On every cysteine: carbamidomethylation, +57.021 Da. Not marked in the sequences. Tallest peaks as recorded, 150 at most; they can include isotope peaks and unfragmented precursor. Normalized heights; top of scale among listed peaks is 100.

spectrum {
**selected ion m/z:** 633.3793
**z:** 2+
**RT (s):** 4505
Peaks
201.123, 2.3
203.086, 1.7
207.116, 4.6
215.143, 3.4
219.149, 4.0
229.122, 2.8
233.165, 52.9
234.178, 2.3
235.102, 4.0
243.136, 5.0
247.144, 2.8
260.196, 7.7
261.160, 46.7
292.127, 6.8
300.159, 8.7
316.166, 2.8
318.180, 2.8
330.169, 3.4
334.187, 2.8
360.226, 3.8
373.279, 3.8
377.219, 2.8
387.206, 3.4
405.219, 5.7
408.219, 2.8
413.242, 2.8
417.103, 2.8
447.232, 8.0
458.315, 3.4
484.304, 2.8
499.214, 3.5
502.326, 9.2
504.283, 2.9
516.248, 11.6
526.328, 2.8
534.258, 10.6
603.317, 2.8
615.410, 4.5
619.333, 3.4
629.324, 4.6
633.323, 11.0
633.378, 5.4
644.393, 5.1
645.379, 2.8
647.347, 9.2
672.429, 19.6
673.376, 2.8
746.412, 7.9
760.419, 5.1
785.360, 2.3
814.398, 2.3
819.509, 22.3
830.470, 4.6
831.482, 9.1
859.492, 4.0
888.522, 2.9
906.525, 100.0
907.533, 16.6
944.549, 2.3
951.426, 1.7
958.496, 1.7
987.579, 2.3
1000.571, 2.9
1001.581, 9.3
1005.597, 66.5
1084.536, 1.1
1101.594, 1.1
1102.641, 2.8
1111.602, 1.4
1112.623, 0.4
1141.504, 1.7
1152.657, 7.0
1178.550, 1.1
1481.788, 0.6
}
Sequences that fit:
#1 LFVSFGLEILK, very strong
Mods: none; Formula: C63H100N12O15; Precursor error: +0.7 ppm; Explained intensity: 67%; Residues whose order the peaks leave open: L10-K11
Fragment ions: y_8 = 906.53; y_9 = 1005.60; a_2 = 233.17; b_2 = 261.16; y_7 = 819.51; y_6 = 672.43; y_8 isotope = 907.53; y_4 = 502.33; b_7-H2O = 746.41; y_2 = 260.20; y_10 = 1152.66; int. SFG = 292.13; precursor++ = 633.38; int. LE = 243.14; y_5 = 615.41; int. FV-CO = 219.15; y_3 = 373.28; b_3 = 360.23; y_8-H2O = 888.52; int. FV = 247.14; int. FGL = 318.18; int. GLEI = 413.24; y_4-H2O = 484.30; y_9-H2O = 987.58

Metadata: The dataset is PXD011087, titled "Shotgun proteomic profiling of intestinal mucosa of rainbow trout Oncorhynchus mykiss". Material from Oncorhynchus mykiss was analysed. Proteolytic enzyme: trypsin. The data come from TripleTOF 5600.